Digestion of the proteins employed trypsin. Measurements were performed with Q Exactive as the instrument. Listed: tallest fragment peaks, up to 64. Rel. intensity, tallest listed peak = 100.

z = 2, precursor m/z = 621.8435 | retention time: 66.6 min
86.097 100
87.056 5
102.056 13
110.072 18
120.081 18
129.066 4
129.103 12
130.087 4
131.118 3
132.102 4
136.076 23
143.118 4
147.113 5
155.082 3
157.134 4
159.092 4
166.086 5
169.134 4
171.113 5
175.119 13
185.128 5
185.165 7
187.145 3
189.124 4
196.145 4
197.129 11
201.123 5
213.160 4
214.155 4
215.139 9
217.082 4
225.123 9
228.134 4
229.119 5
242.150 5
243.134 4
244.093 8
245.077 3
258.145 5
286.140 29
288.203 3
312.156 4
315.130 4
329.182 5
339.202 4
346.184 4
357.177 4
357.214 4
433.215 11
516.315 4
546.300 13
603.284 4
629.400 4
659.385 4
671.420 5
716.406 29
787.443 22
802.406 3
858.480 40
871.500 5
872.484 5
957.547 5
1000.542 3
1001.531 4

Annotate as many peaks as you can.
* 86.097 = L/I immonium
* 858.480 = y9
* 716.406 = y7
* 286.140 = b3
* 787.443 = y8
* 546.300 = y5
* 175.119 = y1
* 433.215 = y4
* 185.165 = internal-LV-CO
* 242.150 = internal-VAA
* 957.547 = y10
* 201.123 = internal-LS
* 171.113 = internal-VA
* 258.145 = a3
* 87.056 = N immonium
* 229.119 = internal-DL
* 659.385 = y6
* 129.066 = internal-AG
* 213.160 = internal-LV
* 346.184 = y3
* 143.118 = internal-VA-CO

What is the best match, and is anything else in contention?
GDLVAAGILSGNR (confidence 99%)

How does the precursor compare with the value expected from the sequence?
Calculated m/z: 621.8437; error: -0.3 ppm.

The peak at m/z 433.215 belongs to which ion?
The m/z 433.215 peak is y4, meaning the last 4 residues (SGNR), charge 1+.

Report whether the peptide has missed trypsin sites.
Zero missed sites.